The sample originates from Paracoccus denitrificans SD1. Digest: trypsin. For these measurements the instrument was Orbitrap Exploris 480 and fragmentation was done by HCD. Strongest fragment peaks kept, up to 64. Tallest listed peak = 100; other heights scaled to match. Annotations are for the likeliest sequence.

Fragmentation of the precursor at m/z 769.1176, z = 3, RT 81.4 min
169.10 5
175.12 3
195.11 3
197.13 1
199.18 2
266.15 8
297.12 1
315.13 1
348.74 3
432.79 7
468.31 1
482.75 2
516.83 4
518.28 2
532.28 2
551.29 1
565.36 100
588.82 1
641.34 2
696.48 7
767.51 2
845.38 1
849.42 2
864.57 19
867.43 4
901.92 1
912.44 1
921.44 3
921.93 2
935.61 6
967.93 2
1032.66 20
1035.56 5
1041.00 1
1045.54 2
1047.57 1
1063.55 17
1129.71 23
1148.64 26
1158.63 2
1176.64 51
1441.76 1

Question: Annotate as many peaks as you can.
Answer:
565.36 y11++
1176.64 b11
1148.64 a11
1129.71 y11
1032.66 y10
864.57 y8
1063.55 b10
266.15 int PPA
432.79 y8++
696.48 y6
935.61 y9
169.10 int PA
1035.56 a10
867.43 b8
516.83 y10++
175.12 y1
348.74 y6++
195.11 int PP
482.75 b9++
532.28 b10++
641.34 b6
1158.63 b11-H2O
849.42 b8-H2O
1045.54 b10-H2O
767.51 y7
468.31 y9++
197.13 int PV
297.12 b3-H2O
315.13 b3
588.82 b11++

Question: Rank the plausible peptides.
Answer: EGQVARPEPVIPPAPAPLLVVR - 0.99

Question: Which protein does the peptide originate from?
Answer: Glutathione import ATP-binding protein GsiA (Pden_0609, A1AZM7), residues 286 to 307.